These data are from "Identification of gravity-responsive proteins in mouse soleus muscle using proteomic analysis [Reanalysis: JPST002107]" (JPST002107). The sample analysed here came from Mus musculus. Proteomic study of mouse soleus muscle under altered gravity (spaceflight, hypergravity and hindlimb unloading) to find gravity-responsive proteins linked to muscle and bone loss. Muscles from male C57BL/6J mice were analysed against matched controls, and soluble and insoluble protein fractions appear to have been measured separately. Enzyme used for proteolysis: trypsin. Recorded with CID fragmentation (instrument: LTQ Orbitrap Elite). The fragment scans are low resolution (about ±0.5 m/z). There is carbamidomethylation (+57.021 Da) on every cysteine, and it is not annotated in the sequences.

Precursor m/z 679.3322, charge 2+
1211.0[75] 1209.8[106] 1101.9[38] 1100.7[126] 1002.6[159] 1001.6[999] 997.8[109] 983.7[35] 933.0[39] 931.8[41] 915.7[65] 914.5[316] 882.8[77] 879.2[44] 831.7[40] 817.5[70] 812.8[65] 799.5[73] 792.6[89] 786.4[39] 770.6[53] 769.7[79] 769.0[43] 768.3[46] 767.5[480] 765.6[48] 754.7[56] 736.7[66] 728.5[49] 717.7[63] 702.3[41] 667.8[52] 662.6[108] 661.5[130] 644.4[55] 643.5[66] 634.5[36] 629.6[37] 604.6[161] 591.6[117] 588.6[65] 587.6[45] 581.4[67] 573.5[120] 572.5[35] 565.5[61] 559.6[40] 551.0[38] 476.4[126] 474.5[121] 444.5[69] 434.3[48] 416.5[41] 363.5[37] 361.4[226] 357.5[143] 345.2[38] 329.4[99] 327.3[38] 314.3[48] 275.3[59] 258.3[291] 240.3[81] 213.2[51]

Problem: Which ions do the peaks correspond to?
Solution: y2 = 361.4 | y3 = 476.4 | y4 = 604.6 | y5 = 767.5 | y6 = 914.5 | y7 = 1001.6 | y8 = 1100.7 | y8(2+) = 551.0 | b3 = 258.3 | b4 = 357.5 | b5 = 444.5 | b6 = 591.6 | b7 = 754.7 | b8 = 882.8 | b9 = 997.8 | y7-H2O = 983.7 | b3-H2O = 240.3 | b6-H2O = 573.5 | b7-H2O = 736.7 | a4 = 329.4 | y5 iso1 = 768.3 | y6 iso1 = 915.7 | y7 iso1 = 1002.6 | y8 iso1 = 1101.9

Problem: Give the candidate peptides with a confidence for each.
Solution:
* SGLVSFYQDWR, very high